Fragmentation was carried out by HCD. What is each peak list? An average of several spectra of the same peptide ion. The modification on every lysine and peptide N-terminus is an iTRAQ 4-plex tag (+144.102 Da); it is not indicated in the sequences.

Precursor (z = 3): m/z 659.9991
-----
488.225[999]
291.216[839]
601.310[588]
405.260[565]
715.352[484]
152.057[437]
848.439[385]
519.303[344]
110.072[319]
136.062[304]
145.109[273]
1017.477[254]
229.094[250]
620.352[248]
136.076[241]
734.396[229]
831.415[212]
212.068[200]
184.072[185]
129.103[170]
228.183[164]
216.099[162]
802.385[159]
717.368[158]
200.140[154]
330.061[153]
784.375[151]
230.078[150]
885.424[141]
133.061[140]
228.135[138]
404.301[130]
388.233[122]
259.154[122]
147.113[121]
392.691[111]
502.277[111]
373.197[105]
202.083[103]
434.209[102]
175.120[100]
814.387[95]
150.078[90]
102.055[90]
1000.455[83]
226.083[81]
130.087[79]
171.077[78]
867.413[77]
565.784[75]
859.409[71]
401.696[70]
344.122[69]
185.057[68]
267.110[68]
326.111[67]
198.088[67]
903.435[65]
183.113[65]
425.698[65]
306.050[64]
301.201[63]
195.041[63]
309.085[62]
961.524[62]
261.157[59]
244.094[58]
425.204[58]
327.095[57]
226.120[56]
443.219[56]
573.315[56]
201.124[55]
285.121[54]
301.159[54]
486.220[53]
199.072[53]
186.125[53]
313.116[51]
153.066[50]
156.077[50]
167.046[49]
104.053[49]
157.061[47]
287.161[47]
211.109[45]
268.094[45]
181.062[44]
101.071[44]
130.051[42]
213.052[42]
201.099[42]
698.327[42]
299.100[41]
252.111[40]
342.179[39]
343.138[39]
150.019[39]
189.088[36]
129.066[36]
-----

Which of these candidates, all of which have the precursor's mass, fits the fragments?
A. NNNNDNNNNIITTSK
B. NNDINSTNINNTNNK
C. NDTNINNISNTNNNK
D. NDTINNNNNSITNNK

B
Ion types: b and y; matched: 3 for A, 15 for B, 6 for C and 5 for D.

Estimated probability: 99%
Ion assignments: cleaved tag = 145.109, int(ST-H2O) = 171.077, int(NS-H2O) = 184.072, int(ST) = 189.088, int(TN-H2O) = 198.088, int(IN-CO) = 200.140, int(NN-CO) = 201.099, int(NS) = 202.083, int(TN) = 216.099, int(IN) = 228.135, int(NN) = 229.094, int(ND) = 230.078, b1 = 259.154, y1 = 291.216, int(NIN) = 342.179, b2 = 373.197, y2-NH3 = 388.233, y2 = 405.260, b3 = 488.225, y3-NH3 = 502.277, y3 = 519.303, a4 = 573.315, b4 = 601.310, y4 = 620.352, b5-NH3 = 698.327, b5 = 715.352, y5-NH3 = 717.368, y5 = 734.396, b6-H2O = 784.375, b6 = 802.385, y6-NH3 = 831.415, y6 = 848.439, b7-H2O = 885.424, b7 = 903.435, y7 = 961.524, b8-NH3 = 1000.455, b8 = 1017.477